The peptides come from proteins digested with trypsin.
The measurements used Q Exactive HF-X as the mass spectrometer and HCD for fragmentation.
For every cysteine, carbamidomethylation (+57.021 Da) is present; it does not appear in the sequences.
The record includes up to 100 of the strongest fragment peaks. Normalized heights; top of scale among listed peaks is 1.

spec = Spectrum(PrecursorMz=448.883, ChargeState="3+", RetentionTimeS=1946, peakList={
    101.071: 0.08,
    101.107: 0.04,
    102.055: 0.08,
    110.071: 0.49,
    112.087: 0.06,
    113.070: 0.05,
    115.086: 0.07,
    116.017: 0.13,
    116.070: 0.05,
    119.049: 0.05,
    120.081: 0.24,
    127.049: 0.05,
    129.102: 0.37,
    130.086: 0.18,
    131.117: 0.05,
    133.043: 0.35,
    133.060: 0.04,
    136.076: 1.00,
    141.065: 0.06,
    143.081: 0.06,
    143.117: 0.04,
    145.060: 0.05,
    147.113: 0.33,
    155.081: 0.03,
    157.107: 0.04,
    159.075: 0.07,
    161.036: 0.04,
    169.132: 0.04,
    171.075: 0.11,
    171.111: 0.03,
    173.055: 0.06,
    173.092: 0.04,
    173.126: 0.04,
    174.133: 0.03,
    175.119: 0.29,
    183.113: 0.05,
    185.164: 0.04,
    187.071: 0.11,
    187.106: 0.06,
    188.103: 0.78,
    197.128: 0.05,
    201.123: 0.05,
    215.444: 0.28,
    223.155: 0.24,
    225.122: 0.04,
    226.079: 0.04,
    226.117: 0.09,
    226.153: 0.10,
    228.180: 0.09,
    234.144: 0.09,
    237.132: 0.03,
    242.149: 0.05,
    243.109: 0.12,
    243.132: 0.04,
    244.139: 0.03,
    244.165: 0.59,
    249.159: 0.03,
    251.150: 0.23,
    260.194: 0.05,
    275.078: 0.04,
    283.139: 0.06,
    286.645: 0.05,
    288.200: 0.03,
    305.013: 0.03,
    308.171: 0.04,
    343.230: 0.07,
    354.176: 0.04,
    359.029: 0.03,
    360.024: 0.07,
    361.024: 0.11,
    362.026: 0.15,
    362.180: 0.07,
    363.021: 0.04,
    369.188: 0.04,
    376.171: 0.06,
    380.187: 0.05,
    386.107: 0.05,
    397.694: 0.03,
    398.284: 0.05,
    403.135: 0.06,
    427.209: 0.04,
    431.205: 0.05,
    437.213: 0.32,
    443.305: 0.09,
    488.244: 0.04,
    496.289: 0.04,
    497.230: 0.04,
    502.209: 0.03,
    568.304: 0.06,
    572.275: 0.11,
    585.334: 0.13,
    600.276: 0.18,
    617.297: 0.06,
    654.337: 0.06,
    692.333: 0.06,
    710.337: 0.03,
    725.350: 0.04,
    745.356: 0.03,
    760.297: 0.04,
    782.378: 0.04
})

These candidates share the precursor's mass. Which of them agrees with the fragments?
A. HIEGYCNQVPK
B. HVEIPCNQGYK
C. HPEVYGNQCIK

A

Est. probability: 99%
Annotated peaks:
ion	m/z
immonium Q	101.071
immonium K	101.107
immonium E	102.055
immonium H	110.071
y1-H2O	129.102
y1-NH3	130.086
immonium C(cam)	133.043
immonium Y	136.076
y1	147.113
a2	223.155
y2-H2O	226.153
y2	244.165
b2	251.150
y3	343.230
b3-H2O	362.180
b3	380.187
CNQ internal	403.135
b4	437.213
CNQV internal	502.209
y5-NH3	568.304
y5	585.334
b5	600.276
y6	745.356
b6	760.297